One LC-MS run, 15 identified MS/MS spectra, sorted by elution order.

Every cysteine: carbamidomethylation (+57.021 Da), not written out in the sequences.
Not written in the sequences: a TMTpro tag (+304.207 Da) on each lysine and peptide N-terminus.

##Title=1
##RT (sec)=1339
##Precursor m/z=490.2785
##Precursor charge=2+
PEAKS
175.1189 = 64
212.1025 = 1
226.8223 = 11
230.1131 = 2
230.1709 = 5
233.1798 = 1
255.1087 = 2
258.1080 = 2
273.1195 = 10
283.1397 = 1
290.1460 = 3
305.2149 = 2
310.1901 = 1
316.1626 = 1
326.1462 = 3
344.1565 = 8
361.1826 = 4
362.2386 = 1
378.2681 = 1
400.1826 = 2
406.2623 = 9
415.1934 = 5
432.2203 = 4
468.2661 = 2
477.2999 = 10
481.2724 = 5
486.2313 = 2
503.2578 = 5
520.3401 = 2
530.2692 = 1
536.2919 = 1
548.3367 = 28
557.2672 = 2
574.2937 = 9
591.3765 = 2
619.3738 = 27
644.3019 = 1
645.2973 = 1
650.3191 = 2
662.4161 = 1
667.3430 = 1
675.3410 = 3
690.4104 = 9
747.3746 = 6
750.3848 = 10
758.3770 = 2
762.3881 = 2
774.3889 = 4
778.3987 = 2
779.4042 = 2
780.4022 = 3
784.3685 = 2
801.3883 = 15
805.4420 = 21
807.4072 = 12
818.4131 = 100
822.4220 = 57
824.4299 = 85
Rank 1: TAAAADR - very strong
Formula: C34[13C]7H71N11[15N]2O14; Monoisotopic mass: 978.5419 Da; Precursor mass error: +0.6 ppm; Residues whose order the peaks leave open: none
Peak assignments: {"y1+": 175.1189, "AAD internal": 258.1080, "y2-NH3+": 273.1195, "y2+": 290.1460, "intact tag": 305.2149, "y3-NH3+": 344.1565, "y3+": 361.1826, "a1+": 378.2681, "b1+": 406.2623, "y4-NH3+": 415.1934, "y4+": 432.2203, "b2+": 477.2999, "precursor-H2O++": 481.2724, "y5-NH3+": 486.2313, "y5+": 503.2578, "a3+": 520.3401, "b3+": 548.3367, "y6-NH3+": 557.2672, "y6+": 574.2937, "a4+": 591.3765, "b4+": 619.3738, "a5+": 662.4161, "b5+": 690.4104, "b6+": 805.4420}

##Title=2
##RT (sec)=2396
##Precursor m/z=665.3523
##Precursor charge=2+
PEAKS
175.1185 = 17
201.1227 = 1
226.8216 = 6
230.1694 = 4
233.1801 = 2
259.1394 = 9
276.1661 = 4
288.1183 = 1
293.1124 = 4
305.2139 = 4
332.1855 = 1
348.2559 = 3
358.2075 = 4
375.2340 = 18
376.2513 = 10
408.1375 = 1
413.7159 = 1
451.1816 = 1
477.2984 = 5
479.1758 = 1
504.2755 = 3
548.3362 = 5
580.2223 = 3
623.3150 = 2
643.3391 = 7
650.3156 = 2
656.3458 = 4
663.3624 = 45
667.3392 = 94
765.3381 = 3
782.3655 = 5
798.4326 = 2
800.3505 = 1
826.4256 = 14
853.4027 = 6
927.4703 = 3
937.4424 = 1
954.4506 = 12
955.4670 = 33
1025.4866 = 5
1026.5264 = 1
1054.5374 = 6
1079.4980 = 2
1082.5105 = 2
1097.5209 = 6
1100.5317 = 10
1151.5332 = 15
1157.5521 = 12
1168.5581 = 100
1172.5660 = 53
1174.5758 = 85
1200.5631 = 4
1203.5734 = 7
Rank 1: ATADYEVTR - very strong
Formula: C51[13C]7H93N13[15N]2O20; Monoisotopic mass: 1328.6897 Da; Precursor mass error: +0.3 ppm; Residues whose order the peaks leave open: none
Peak assignments: {"y1+": 175.1185, "VT internal": 201.1227, "y2-NH3+": 259.1394, "y2+": 276.1661, "TAD internal": 288.1183, "YE internal": 293.1124, "intact tag": 305.2139, "a1+": 348.2559, "y3-NH3+": 358.2075, "y3+": 375.2340, "b1+": 376.2513, "DYE internal": 408.1375, "TADY internal": 451.1816, "b2+": 477.2984, "ADYE internal": 479.1758, "y4+": 504.2755, "b3+": 548.3362, "y5-NH3+": 650.3156, "precursor-H2O++": 656.3458, "b4+": 663.3624, "y5+": 667.3392, "y6-NH3+": 765.3381, "y6+": 782.3655, "a5+": 798.4326, "b5+": 826.4256, "y7+": 853.4027, "a6+": 927.4703, "y8+": 954.4506, "b6+": 955.4670, "b7+": 1054.5374}

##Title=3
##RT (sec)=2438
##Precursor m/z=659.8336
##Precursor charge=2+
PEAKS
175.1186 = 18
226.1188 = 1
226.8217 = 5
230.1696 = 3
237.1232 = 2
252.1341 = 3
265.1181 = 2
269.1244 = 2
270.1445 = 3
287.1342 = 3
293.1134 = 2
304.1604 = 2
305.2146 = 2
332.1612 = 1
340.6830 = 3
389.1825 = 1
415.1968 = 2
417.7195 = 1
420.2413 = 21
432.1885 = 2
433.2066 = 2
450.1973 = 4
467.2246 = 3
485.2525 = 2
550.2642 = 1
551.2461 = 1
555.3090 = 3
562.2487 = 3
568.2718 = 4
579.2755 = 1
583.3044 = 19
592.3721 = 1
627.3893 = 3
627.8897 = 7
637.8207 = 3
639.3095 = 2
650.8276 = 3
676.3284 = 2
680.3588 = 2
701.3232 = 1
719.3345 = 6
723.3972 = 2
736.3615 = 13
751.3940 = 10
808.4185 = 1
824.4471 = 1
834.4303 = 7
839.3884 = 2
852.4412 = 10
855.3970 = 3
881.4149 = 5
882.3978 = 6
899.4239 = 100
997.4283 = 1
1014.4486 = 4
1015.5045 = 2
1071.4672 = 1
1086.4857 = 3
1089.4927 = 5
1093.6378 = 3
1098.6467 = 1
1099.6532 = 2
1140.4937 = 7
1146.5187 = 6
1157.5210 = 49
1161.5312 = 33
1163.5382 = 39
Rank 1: DYPATYER - very strong
Formula: C53[13C]7H88N12[15N]2O19; Monoisotopic mass: 1317.6526 Da; Precursor mass error: +0.1 ppm; Residues whose order the peaks leave open: none
Peak assignments: {"y1+": 175.1186, "TY-CO internal": 237.1232, "PAT-H2O internal": 252.1341, "TY internal": 265.1181, "PAT internal": 270.1445, "y2-NH3+": 287.1342, "YE internal": 293.1134, "y2+": 304.1604, "intact tag": 305.2146, "YPA internal": 332.1612, "b1+": 420.2413, "YPAT internal": 433.2066, "y3-NH3+": 450.1973, "y3+": 467.2246, "y4-H2O+": 550.2642, "y4-NH3+": 551.2461, "a2+": 555.3090, "PATYE internal": 562.2487, "y4+": 568.2718, "b2+": 583.3044, "y5+": 639.3095, "precursor-H2O++": 650.8276, "b3+": 680.3588, "y6-NH3+": 719.3345, "a4+": 723.3972, "y6+": 736.3615, "b4+": 751.3940, "a5+": 824.4471, "b5-H2O+": 834.4303, "b5+": 852.4412, "y7-H2O+": 881.4149, "y7-NH3+": 882.3978, "y7+": 899.4239, "b6+": 1015.5045}

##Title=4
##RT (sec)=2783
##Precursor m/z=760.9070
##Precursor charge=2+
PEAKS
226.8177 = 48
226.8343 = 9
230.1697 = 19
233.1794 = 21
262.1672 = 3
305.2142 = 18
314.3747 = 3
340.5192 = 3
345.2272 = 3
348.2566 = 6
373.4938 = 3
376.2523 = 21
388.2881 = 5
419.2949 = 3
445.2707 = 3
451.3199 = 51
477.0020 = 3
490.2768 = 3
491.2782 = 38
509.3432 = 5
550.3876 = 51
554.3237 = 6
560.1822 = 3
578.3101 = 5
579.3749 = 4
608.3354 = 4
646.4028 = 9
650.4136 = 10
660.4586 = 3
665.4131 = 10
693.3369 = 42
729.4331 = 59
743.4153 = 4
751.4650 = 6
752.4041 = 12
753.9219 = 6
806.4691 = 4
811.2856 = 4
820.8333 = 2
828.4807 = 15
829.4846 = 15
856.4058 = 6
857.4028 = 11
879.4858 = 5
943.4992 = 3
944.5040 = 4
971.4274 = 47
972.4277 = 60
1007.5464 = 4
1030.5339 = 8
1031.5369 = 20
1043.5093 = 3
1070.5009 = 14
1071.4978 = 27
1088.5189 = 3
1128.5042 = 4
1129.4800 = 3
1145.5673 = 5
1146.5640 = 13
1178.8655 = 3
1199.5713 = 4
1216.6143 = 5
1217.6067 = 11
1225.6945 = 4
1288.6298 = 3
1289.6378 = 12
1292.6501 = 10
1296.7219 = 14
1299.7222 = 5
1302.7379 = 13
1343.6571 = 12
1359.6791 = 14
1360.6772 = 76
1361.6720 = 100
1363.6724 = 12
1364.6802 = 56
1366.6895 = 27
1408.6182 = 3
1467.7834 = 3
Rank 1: ADSDYDVK - very strong
Formula: C54[13C]14H107N11[15N]4O23; Monoisotopic mass: 1519.8015 Da; Precursor mass error: -1.4 ppm; Residues whose order the peaks leave open: none
Peak assignments: {"intact tag": 305.2142, "a1+": 348.2566, "b1+": 376.2523, "y1+": 451.3199, "b2+": 491.2782, "y2+": 550.3876, "b3+": 578.3101, "y3+": 665.4131, "b4+": 693.3369, "precursor-NH3++": 752.4041, "y4+": 828.4807, "y4+ isotope": 829.4846, "b5+": 856.4058, "y5+": 943.4992, "b6+": 971.4274, "y6+": 1030.5339, "b7+": 1070.5009, "y7+": 1145.5673}

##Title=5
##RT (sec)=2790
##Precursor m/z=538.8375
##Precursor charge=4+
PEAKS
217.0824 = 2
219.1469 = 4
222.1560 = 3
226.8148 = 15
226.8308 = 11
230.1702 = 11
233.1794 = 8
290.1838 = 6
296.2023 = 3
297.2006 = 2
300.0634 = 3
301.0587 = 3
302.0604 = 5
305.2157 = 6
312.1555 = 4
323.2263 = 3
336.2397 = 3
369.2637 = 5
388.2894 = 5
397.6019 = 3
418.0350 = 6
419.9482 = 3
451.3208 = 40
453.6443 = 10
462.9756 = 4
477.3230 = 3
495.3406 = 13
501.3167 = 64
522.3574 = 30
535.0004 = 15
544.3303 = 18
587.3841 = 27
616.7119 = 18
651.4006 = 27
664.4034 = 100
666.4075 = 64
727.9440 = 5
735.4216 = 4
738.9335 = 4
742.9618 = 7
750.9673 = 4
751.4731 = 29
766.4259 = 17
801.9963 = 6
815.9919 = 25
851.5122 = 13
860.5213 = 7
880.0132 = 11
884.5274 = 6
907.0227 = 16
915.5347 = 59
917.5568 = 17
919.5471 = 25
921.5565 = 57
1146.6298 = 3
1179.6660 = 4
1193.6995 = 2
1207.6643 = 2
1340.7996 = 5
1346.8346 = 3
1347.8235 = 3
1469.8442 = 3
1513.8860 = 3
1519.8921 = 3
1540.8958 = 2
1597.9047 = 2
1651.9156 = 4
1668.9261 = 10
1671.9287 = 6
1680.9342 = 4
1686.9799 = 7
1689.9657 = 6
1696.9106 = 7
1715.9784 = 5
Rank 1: KLRPSPVDEAK - very strong
Formula: C78[13C]21H169N19[15N]6O26; Monoisotopic mass: 2151.3197 Da; Precursor mass error: +0.5 ppm; Residues whose order the peaks leave open: L2-R3, P4-S5, P6-V7
Peak assignments: {"intact tag": 305.2157, "PVD internal": 312.1555, "b3+++": 336.2397, "b1++": 369.2637, "b5+++": 397.6019, "y1+": 451.3208, "b7+++": 462.9756, "b3-NH3++": 495.3406, "b8+++": 501.3167, "y2+": 522.3574, "b9+++": 544.3303, "b5-NH3++": 587.3841, "y3+": 651.4006, "b8-NH3++": 742.9618, "b8++": 751.4731, "y4+": 766.4259, "b9++": 815.9919, "b10++": 851.5122, "y8+": 1146.6298}

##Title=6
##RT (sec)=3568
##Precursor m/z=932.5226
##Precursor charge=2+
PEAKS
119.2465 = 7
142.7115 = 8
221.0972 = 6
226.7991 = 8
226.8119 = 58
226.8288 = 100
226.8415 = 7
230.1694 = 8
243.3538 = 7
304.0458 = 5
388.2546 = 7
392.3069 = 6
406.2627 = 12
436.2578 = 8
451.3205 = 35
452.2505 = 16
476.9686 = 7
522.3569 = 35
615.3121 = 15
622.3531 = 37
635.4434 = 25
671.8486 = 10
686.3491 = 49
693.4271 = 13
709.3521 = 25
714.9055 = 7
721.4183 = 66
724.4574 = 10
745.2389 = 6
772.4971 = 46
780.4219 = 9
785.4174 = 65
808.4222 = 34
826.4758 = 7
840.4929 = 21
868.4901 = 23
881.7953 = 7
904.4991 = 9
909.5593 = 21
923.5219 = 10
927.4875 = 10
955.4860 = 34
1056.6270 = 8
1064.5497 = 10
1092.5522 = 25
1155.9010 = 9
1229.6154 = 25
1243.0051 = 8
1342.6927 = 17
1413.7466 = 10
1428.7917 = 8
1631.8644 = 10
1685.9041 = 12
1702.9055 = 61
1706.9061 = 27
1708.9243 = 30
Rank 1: MGSEVFHHLAK - very strong
Formula: C72[13C]14H136N18[15N]4O21S; Monoisotopic mass: 1863.0322 Da; Precursor mass error: -0.8 ppm; Residues whose order the peaks leave open: G2-E4
Peak assignments: {"b1+": 436.2578, "y1+": 451.3205, "y2+": 522.3569, "b8++": 615.3121, "y3+": 635.4434, "b9++": 671.8486, "b4+": 709.3521, "y10++": 714.9055, "y4+": 772.4971, "a5+": 780.4219, "b5+": 808.4222, "y5+": 909.5593, "precursor-H2O++": 923.5219, "b6+": 955.4860, "y6+": 1056.6270, "a7+": 1064.5497, "b7+": 1092.5522, "b8+": 1229.6154, "b9+": 1342.6927, "b10+": 1413.7466, "y10+": 1428.7917}

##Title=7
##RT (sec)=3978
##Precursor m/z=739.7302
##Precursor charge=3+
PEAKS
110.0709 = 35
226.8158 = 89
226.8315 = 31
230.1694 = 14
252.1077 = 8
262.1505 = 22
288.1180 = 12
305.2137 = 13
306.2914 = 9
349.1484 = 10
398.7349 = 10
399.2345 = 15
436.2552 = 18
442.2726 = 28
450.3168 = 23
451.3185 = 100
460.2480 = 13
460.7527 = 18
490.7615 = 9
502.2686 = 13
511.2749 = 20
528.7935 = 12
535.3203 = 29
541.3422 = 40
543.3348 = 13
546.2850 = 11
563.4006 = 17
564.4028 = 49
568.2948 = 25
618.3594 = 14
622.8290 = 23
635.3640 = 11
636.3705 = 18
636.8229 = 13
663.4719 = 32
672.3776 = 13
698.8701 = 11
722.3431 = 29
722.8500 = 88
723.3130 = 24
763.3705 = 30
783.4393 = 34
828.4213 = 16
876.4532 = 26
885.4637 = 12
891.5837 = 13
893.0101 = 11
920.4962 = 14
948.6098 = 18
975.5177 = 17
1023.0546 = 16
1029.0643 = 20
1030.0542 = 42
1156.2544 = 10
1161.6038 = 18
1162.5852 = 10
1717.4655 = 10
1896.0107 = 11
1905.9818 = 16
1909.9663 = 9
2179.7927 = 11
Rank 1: HVPGTPYWVITNTNTGR - strong
Formula: C94[13C]7H154N26[15N]2O28; Monoisotopic mass: 2216.1663 Da; Precursor mass error: +1.1 ppm; Residues whose order the peaks leave open: P3-T5, P6-Y7, T11-R17
Peak assignments: {"Imm-H": 110.0709, "intact tag": 305.2137, "b5++": 398.7349, "b1+": 442.2726, "b7++": 528.7935, "b2+": 541.3422, "y7+": 763.3705, "y8+": 876.4532, "y9+": 975.5177, "y10+": 1161.6038}

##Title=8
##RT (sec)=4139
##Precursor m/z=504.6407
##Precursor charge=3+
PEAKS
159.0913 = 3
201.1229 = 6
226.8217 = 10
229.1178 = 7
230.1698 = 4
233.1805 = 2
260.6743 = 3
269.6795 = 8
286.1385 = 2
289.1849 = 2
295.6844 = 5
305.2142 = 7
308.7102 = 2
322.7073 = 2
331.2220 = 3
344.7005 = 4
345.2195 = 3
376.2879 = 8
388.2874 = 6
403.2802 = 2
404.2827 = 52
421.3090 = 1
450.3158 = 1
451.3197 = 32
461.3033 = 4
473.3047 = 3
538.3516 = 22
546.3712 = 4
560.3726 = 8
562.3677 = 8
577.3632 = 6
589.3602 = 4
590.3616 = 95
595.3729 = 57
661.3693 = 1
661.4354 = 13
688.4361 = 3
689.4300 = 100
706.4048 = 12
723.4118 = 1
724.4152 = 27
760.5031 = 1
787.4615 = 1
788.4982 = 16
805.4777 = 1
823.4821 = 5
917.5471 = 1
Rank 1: VWVVEGSK - very strong
Formula: C58[13C]14H116N12[15N]4O18; Monoisotopic mass: 1510.9005 Da; Precursor mass error: -0.1 ppm; Residues whose order the peaks leave open: none
Peak assignments: {"Imm-W": 159.0913, "VE-CO internal": 201.1229, "VE internal": 229.1178, "y2-H2O++": 260.6743, "y2++": 269.6795, "VEG internal": 286.1385, "y3-H2O++": 289.1849, "intact tag": 305.2142, "a1+": 376.2879, "b1+": 404.2827, "y1+": 451.3197, "y2+": 538.3516, "a2+": 562.3677, "y3-H2O+": 577.3632, "b2+": 590.3616, "y3+": 595.3729, "a3+": 661.4354, "b3+": 689.4300, "y4-H2O+": 706.4048, "y4+": 724.4152, "a4+": 760.5031, "b4+": 788.4982, "y5-H2O+": 805.4777, "y5+": 823.4821, "b5+": 917.5471}

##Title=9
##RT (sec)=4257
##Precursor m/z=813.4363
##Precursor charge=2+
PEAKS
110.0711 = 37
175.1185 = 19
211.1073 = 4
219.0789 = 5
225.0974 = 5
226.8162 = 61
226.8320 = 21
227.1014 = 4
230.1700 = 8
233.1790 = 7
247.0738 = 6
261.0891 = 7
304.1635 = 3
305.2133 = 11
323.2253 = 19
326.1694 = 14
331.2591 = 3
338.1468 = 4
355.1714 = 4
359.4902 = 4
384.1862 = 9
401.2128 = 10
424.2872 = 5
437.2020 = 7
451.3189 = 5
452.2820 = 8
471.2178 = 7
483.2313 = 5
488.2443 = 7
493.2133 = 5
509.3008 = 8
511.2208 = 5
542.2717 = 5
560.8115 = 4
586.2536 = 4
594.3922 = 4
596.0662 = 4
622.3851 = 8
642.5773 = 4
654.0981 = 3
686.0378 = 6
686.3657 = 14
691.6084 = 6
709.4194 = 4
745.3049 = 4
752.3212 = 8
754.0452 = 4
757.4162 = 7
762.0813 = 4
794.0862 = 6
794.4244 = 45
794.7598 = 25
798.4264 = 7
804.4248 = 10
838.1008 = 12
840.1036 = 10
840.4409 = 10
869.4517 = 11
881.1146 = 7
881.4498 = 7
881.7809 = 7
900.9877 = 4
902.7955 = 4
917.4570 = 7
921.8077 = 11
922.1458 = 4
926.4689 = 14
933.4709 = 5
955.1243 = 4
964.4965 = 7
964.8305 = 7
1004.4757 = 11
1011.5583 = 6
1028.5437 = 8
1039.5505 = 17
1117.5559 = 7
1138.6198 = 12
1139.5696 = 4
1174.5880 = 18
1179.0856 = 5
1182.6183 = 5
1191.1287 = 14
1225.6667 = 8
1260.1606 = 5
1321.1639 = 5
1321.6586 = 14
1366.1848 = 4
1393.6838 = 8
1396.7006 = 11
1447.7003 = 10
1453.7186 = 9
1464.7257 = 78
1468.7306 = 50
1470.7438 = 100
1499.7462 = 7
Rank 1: FGLSCGLVSPER - very strong
Formula: C65[13C]7H117N17[15N]2O21S; Monoisotopic mass: 1624.8568 Da; Precursor mass error: +0.8 ppm; Residues whose order the peaks leave open: none
Peak assignments: {"y1+": 175.1185, "y2+": 304.1635, "intact tag": 305.2133, "y3-NH3+": 384.1862, "y3+": 401.2128, "a1+": 424.2872, "b1+": 452.2820, "y4-NH3+": 471.2178, "y4+": 488.2443, "b2+": 509.3008, "a3+": 594.3922, "b3+": 622.3851, "b4+": 709.4194, "y7+": 757.4162, "precursor-H2O++": 804.4248, "b5+": 869.4517, "y8+": 917.4570, "b6+": 926.4689, "y9+": 1004.4757, "a7+": 1011.5583, "b7+": 1039.5505, "y10+": 1117.5559, "b8+": 1138.6198, "y11+": 1174.5880, "b9+": 1225.6667}

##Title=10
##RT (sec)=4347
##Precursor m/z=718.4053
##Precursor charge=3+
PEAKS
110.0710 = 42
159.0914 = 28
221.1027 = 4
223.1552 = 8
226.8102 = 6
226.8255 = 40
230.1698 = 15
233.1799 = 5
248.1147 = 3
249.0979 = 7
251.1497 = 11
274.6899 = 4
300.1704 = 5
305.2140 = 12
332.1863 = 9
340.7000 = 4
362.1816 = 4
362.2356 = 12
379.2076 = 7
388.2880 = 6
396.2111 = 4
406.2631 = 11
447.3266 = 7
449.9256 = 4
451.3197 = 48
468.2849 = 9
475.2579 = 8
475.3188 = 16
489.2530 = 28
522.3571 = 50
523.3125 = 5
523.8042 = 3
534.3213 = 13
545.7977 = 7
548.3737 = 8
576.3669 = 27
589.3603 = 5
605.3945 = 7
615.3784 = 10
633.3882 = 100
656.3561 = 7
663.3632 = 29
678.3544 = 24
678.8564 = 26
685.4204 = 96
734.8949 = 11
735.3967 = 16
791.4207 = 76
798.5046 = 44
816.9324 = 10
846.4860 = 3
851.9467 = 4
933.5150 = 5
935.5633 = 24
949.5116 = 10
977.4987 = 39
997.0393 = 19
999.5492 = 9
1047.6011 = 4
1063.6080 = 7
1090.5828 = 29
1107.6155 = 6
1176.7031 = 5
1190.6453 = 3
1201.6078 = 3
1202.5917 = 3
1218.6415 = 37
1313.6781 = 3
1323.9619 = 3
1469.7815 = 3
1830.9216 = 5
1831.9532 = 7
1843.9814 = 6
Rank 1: TQEQWLQHLYAK - very strong
Formula: C87[13C]14H155N21[15N]4O26; Monoisotopic mass: 2152.1926 Da; Precursor mass error: +0.7 ppm; Residues whose order the peaks leave open: none
Peak assignments: {"Imm-H": 110.0710, "Imm-W": 159.0914, "HL-CO internal": 223.1552, "HL internal": 251.1497, "WL internal": 300.1704, "intact tag": 305.2140, "LQH internal": 379.2076, "b1+": 406.2631, "y1+": 451.3197, "y5++": 468.2849, "y2+": 522.3571, "y6-NH3++": 523.8042, "b2+": 534.3213, "b3+": 663.3632, "b8++": 678.3544, "b8++ isotope": 678.8564, "y3+": 685.4204, "b9++": 734.8949, "b9++ isotope": 735.3967, "b4+": 791.4207, "y4+": 798.5046, "b11++": 851.9467, "y5+": 935.5633, "a5+": 949.5116, "b5+": 977.4987, "b6+": 1090.5828, "y7+": 1176.7031, "a7+": 1190.6453, "b7-NH3+": 1201.6078, "b7+": 1218.6415}

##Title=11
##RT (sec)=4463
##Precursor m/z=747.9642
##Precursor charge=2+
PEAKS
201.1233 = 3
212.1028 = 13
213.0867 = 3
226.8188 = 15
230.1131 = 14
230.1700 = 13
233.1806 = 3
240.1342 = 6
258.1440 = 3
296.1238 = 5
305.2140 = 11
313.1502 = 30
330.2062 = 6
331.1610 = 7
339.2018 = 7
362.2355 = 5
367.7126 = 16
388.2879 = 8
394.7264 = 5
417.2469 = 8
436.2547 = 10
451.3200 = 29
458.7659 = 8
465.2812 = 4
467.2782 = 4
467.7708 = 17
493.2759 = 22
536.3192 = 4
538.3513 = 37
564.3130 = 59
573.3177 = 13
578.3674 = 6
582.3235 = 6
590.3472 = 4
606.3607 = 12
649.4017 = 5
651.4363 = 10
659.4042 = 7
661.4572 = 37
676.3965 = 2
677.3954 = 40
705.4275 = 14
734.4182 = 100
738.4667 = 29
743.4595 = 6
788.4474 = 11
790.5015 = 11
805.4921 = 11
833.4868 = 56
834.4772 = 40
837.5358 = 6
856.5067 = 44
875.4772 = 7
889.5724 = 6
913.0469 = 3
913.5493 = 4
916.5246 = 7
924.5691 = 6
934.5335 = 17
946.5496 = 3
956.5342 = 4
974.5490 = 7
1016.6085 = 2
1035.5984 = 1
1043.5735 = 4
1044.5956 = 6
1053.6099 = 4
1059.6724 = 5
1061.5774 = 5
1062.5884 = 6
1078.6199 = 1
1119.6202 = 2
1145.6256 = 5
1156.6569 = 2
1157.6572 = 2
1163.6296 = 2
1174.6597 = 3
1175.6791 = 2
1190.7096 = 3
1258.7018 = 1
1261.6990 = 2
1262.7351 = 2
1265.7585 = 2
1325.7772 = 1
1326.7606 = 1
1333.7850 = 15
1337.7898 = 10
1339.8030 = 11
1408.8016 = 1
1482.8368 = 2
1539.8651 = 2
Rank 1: MGLVEPLK - very strong
Formula: C56[13C]14H121N11[15N]4O17S; Monoisotopic mass: 1493.9137 Da; Precursor mass error: +0.1 ppm; Residues whose order the peaks leave open: P6-L7
Peak assignments: {"intact tag": 305.2140, "b1+": 436.2547, "y1+": 451.3200, "a2+": 465.2812, "b2+": 493.2759, "a3+": 578.3674, "b3+": 606.3607, "y3+": 661.4572, "b4+": 705.4275, "y4+": 790.5015, "b5+": 834.4772, "y5+": 889.5724, "y7+": 1059.6724}

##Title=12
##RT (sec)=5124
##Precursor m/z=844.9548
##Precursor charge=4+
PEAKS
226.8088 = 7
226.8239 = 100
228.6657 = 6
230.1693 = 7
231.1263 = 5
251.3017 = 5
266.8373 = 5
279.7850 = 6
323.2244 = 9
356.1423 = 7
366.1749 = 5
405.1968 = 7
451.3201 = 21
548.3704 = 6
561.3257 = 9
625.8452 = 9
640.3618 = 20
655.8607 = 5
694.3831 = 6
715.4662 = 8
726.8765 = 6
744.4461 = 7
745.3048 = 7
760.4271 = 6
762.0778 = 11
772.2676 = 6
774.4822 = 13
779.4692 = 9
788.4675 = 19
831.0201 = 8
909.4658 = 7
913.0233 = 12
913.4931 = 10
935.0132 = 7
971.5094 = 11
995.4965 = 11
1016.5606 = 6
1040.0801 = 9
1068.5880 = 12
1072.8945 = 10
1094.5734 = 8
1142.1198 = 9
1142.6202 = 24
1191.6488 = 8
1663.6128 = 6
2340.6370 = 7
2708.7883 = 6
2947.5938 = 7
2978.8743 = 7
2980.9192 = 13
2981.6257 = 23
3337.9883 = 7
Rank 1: FSTPEEVFGPLSIQALKDEGRYER - strong
Formula: C140[13C]14H240N34[15N]4O46; Monoisotopic mass: 3375.7960 Da; Precursor mass error: -1.7 ppm; Residues whose order the peaks leave open: F1-T3, P4-E6, P10-L11, S12-D18, E19-R24
Peak assignments: {"y6++": 405.1968, "b3+": 640.3618, "y13++": 935.0132, "b6+": 995.4965, "y15++": 1040.0801, "y16++": 1068.5880, "b7+": 1094.5734, "y17++": 1142.1198, "y17++ isotope": 1142.6202, "y18++": 1191.6488}

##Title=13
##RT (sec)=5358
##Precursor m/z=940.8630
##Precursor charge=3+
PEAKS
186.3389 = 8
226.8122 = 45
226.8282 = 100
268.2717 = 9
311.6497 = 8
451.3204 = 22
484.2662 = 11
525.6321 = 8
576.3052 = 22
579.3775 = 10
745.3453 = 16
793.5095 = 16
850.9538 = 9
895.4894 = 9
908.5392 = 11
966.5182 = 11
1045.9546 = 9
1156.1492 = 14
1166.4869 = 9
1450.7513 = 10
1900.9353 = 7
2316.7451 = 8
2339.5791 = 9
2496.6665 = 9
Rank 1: LQDYAAQGAEVLHLVDLTGAK - strong
Formula: C114[13C]14H208N28[15N]4O38; Monoisotopic mass: 2819.5678 Da; Precursor mass error: -0.2 ppm; Residues whose order the peaks leave open: L1-A5, Q7-V11, L12-H13, L14-V15, L17-T18, G19-A20
Peak assignments: {"y1+": 451.3204, "y3+": 579.3775, "y5+": 793.5095, "b13++": 850.9538, "b5+": 895.4894, "y6+": 908.5392, "b6+": 966.5182, "b11+": 1450.7513}

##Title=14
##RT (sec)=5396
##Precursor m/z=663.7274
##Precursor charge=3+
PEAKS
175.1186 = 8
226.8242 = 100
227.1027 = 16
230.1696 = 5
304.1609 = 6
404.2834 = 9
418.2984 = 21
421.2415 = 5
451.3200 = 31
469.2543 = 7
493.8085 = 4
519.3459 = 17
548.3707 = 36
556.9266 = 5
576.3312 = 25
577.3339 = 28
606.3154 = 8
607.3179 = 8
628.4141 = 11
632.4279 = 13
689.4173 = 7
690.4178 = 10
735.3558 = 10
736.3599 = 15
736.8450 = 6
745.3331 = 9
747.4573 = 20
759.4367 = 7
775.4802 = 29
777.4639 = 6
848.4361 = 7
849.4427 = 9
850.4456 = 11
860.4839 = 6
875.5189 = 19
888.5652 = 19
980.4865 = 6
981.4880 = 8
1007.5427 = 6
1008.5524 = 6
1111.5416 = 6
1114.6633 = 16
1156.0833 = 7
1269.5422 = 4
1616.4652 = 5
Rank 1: ITLDQPEIFLIQVR - very strong
Formula: C86[13C]7H154N20[15N]2O25; Monoisotopic mass: 1988.1631 Da; Precursor mass error: -1.4 ppm; Residues whose order the peaks leave open: P6-E7, L10-V13
Peak assignments: {"y1+": 175.1186, "b1+": 418.2984, "b2+": 519.3459, "y5+": 628.4141, "b3+": 632.4279, "b4+": 747.4573, "y6+": 775.4802, "b5+": 875.5189, "y7+": 888.5652, "y9+": 1114.6633}
Probable second peptide in the scan: VGDLSTEMIEHFFR, charge 3, m/z 662.34; its peaks: y3+ 469.2543, b3+ 576.3312, y4+ 606.3154, b4+ 689.4173, y5+ 735.3558, y6+ 848.4361

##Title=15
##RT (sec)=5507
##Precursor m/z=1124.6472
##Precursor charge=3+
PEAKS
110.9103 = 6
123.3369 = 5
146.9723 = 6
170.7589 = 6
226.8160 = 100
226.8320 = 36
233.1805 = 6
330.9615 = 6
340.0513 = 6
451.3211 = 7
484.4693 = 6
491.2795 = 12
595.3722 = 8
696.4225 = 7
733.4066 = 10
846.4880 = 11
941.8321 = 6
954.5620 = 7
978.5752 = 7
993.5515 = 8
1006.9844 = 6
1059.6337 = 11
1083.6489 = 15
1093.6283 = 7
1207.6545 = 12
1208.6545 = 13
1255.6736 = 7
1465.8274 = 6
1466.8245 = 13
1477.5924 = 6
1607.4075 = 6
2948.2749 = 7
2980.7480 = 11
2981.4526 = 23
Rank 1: ADLEIFVDPLGKPLPFSEVTGSK - strong
Formula: C138[13C]21H254N28[15N]6O44; Monoisotopic mass: 3370.9210 Da; Precursor mass error: -0.4 ppm; Residues whose order the peaks leave open: A1-D2, L3-E4, V7-D8, P9-K12, P13-V19, G21-S22
Peak assignments: {"y1+": 451.3211, "b2+": 491.2795, "y3+": 595.3722, "y4+": 696.4225, "b4+": 733.4066, "b5+": 846.4880, "b6+": 993.5515, "b8+": 1207.6545, "b8+ isotope": 1208.6545, "y11+": 1465.8274}

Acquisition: Digestion was done with trypsin. Instrument used: Orbitrap Fusion Lumos.